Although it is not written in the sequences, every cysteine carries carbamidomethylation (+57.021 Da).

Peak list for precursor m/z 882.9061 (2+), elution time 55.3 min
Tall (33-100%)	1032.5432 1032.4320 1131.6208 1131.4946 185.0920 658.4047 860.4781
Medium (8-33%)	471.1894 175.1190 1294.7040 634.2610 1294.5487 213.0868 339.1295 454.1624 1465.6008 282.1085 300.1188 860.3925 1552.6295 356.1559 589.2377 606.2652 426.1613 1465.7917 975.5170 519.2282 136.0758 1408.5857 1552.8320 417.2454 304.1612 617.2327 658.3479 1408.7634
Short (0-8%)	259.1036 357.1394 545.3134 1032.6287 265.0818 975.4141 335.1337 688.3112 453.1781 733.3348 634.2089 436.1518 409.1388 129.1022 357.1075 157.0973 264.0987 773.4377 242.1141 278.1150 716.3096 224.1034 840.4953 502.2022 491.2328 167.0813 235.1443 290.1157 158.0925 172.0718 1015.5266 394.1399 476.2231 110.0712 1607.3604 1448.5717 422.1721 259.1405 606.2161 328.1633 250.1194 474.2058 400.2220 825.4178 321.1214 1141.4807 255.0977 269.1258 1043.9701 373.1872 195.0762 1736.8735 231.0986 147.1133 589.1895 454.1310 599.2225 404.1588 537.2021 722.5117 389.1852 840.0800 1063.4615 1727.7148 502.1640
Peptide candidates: {"DPSGNYVGDSDLQLER": "99%"}
PTMs: none | Molecular formula: C73H113N21O30 | Share of listed intensity explained: 21% | Observed mass: 1763.798 Da
Interpreted peaks: a2 (185.0920); y1 (175.1190); b2 (213.0868); b4-H2O (339.1295); b3-H2O (282.1085); b3 (300.1188); int PSGN (356.1559); imm Y (136.0758); y3 (417.2454); y2 (304.1612); int SGN (259.1036); b4 (357.1394); int GNY (335.1337); int PSG (242.1141); int PSG-H2O (224.1034); y1-NH3 (158.0925); y3-NH3 (400.2220); b2-H2O (195.0762)

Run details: Source organism: Homo sapiens. Sample details: clinical group: histologically normal; time: adult; material: frontal cortex; extract: basic reversed-phase peptide fractionation; method: basic reversed-phase fractionation, LTQ Orbitrap Elite; fraction: 14. Frag. method: HCD.